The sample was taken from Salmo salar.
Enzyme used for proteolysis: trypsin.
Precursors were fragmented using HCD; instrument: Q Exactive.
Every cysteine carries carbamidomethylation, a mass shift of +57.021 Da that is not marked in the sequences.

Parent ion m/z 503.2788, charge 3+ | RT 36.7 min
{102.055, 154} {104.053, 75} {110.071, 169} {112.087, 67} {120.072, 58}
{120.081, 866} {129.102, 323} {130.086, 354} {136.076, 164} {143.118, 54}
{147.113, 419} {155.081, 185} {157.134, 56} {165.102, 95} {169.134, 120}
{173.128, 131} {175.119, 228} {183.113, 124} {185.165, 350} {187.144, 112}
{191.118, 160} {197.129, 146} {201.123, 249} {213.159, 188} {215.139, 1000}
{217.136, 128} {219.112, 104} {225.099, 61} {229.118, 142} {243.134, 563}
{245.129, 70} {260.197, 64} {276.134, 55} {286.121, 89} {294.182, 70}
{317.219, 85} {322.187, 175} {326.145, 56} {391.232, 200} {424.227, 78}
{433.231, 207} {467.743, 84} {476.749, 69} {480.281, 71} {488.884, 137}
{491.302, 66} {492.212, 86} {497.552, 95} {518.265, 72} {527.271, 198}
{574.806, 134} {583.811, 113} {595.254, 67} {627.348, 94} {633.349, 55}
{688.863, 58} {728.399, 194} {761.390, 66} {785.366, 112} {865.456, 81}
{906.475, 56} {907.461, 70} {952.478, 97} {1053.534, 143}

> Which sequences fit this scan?
LEVLTSHTFYGLK 0.99

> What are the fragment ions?
102.06 imm. E, 110.07 imm. H, 120.08 imm. F, 129.10 y1-18, 130.09 y1-17, 136.08 imm. Y, 147.11 y1, 185.17 VL-28 internal, 201.12 EV-28 internal, 213.16 VL internal, 215.14 a2, 225.10 SH internal, 229.12 EV internal, 243.13 b2, 260.20 y2, 317.22 y3, 326.15 TSH internal, 424.23 y7-18^2, 433.23 y7^2, 467.74 y8-18^2, 476.75 y8^2, 480.28 y4, 518.27 y9-18^2, 527.27 y9^2, 574.81 y10-18^2, 583.81 y10^2, 627.35 y5, 633.35 y11^2, 688.86 y12-18^2, 728.40 y6, 865.46 y7, 1053.53 y9

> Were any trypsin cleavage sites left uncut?
Zero missed sites.

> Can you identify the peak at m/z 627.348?
At m/z 627.348 the ion is y5, which denotes the last 5 residues (FYGLK), charge 1+.

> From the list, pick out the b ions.
b2.

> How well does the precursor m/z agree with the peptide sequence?
A theoretical m/z of 503.2767 puts the error at +4.2 ppm.